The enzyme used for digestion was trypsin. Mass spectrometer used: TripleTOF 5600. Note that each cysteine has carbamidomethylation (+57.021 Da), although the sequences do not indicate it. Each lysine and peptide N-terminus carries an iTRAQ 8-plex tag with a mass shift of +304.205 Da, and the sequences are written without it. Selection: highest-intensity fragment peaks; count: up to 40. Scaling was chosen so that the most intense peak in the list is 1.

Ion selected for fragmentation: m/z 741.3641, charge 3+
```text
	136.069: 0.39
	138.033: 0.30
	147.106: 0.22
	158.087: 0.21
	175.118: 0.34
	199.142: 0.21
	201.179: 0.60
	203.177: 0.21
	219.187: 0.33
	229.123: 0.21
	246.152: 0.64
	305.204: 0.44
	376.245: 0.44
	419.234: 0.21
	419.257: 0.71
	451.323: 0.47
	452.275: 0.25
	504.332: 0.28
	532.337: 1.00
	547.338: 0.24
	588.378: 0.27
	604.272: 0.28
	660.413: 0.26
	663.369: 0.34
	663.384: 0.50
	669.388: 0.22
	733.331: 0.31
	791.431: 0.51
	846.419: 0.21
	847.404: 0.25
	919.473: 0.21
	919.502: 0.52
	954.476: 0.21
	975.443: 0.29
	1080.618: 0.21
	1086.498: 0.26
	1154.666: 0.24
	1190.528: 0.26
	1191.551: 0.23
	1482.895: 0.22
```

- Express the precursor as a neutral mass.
  By the relation M = (m/z − 1.00728) × 3, M is 2221.070 Da.

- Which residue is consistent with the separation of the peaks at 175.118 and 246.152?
  The gap equals 71.034 and corresponds to alanine (A), which has a residue mass of 71.037.

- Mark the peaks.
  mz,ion
175.118,y_1 +R
246.152,y_2 +A
604.272,y_5 +QDD
975.443,y_8 +ELE
1190.528,y_10 +SQ
419.257,b_1 +N
532.337,b_2 +L
663.384,b_3 +M
791.431,b_4 +Q
919.502,b_5 +Q

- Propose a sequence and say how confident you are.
  NLMQQLSQELEQDDAR
Assignment confidence: near certain, 99%
Close rivals: none

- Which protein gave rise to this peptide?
  RRM domain-containing protein (Ahy_A07g031393, A0A445C3Q2), residues 364 to 379; it is shared, with other genes numbering 1.

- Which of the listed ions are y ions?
  y1, y2, y5, y8 and y10.